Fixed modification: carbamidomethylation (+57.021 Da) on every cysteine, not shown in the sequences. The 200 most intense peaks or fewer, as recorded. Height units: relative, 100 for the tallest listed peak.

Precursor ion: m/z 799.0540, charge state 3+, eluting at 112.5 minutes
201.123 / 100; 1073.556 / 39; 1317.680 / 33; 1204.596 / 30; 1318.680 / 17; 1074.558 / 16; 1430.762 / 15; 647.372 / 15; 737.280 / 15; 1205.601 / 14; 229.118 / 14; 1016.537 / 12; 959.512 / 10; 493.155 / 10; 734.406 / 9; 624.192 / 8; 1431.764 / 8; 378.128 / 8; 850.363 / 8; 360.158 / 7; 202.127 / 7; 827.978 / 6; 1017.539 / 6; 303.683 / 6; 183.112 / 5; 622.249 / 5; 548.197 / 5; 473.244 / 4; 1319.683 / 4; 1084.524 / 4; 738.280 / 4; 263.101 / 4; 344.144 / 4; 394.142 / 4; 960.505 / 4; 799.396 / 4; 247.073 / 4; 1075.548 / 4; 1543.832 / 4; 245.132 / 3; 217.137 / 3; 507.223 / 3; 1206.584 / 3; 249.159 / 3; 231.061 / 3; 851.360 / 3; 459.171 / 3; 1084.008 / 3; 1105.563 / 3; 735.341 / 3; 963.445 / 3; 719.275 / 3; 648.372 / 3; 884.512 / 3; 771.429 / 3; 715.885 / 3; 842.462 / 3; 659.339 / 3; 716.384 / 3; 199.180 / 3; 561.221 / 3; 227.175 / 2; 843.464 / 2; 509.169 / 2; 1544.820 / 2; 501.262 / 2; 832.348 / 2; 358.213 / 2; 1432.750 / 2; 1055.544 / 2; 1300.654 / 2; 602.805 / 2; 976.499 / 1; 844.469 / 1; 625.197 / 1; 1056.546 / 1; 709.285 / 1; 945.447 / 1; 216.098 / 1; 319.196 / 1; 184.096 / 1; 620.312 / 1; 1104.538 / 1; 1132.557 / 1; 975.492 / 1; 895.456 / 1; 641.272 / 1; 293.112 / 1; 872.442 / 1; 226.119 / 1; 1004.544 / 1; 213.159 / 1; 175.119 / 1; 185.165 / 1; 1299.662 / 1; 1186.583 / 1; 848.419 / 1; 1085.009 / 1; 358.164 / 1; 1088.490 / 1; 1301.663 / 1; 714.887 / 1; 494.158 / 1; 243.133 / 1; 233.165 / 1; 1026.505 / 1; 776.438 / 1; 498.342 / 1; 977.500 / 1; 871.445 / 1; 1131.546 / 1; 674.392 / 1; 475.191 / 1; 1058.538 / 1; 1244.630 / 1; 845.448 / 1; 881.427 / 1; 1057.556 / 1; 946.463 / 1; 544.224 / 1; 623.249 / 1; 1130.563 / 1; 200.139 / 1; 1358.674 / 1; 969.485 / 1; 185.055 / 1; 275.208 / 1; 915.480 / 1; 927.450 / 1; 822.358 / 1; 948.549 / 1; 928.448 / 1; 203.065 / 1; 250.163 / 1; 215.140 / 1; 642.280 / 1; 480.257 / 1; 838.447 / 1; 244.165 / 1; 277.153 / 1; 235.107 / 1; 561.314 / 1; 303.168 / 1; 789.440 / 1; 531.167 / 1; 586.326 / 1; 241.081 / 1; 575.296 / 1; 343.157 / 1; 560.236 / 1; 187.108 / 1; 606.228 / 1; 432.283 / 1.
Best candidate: DIDDFDMLILMGGPQSPSSTKK
Confidence: firm
Formula: C103H167N25O36S2; Theoretical neutral mass: 2394.1447 Da; Intensity explained: 71%; Backbone bonds with an ion: 14 of 21; Taxon: Streptococcus mutans; Measured neutral mass: 2394.140 Da; Stretches of unproven order: D1-I2, D6-M7, P14-Q15, P17-T20
Explained peaks: 199.180: int LI-CO | 201.123: a2 | 202.127: a2 isotope | 203.065: int DD-CO | 216.098: int QS | 217.137: int ML-CO | 226.119: int PQ | 227.175: int LI | 229.118: b2 | 231.061: int DD | 235.107: int DF-CO | 245.132: int ML | 247.073: int DM | 263.101: int DF | 275.208: y2 | 344.144: b3 | 358.213: int MLI | 360.158: int DML | 378.128: int DDF | 394.142: int FDM | 459.171: b4 | 473.244: int DMLI | 480.257: y9 2+ | 493.155: int DDFD | 494.158: int DDFD isotope | 501.262: int PSSTK | 507.223: int FDML | 509.169: int DFDM | 602.805: y12 2+ | 647.372: y6 | 648.372: y6 isotope | 659.339: y13 2+ | 715.885: y14 2+ | 716.384: y14 2+ isotope | 734.406: y7 | 895.456: y17 2+ | 959.512: y9 | 1016.537: y10 | 1017.539: y10 isotope | 1026.505: y19 2+ | 1055.544: y11-H2O | 1056.546: y11-H2O isotope | 1057.556: y11-H2O 2nd isotope | 1073.556: y11 | 1074.558: y11 isotope | 1131.546: y21-H2O 2+ | 1186.583: y12-H2O | 1204.596: y12 | 1205.601: y12 isotope | 1299.662: y13-H2O | 1300.654: y13-NH3 | 1301.663: y13-NH3 isotope | 1317.680: y13 | 1318.680: y13 isotope | 1319.683: y13 2nd isotope | 1430.762: y14 | 1431.764: y14 isotope | 1543.832: y15

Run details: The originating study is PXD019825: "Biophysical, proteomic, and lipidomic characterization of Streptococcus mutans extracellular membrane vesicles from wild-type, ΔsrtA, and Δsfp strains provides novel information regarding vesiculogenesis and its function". The sample material stems from Streptococcus mutans serotype C. Proteins were digested with trypsin. Acquired on Q Exactive HF.